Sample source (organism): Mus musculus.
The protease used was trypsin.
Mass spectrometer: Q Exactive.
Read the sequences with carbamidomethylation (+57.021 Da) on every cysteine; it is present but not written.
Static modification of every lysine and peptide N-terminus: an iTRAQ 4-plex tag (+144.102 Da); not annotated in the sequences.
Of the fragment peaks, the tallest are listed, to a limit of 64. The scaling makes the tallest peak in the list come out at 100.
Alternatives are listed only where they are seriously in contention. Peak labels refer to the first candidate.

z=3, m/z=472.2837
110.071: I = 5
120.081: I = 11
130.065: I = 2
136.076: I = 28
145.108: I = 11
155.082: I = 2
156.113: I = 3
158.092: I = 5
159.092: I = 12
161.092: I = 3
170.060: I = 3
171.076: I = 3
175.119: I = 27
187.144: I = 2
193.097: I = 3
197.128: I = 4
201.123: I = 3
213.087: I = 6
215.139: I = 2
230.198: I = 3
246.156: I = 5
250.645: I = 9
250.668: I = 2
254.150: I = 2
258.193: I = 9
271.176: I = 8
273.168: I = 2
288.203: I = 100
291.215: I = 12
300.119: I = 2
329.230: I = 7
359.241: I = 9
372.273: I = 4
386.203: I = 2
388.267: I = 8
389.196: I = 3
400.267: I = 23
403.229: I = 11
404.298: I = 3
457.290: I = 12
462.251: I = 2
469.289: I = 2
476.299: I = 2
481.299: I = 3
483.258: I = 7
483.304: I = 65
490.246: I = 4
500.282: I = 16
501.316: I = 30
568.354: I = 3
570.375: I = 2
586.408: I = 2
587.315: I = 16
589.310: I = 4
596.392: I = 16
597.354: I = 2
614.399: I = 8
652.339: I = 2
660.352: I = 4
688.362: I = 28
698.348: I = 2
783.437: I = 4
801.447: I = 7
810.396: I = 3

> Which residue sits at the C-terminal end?
R = arginine.

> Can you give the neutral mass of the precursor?
A neutral mass of 1413.829 Da follows from (m/z − 1.00728) × 3.

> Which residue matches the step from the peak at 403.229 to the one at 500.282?
A difference of 97.053 is observed; it matches proline (P), residue mass 97.053.

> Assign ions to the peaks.
175.12,y1 +R
288.20,y2 +L
403.23,y3 +D
500.28,y4 +P
250.65,y4^2
587.32,y5 +S
688.36,y6 +T
801.45,y7 +L
258.19,b1 +I
329.23,b2 +A
400.27,b3 +A
501.32,b4 +T
614.40,b5 +I
158.09,y1-NH3
271.18,y2-NH3
386.20,y3-NH3
483.26,y4-NH3
783.44,y7-H2O
483.30,b4-H2O
596.39,b5-H2O
230.20,a1
372.27,a3
586.41,a5
187.14,internal-TI-CO
197.13,internal-TI-H2O
213.09,internal-PD
215.14,internal-TI
300.12,internal-SPD
145.11,whole tag

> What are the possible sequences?
IAATILTSPDLR
Est. probability: 99%
Other possibilities: none in contention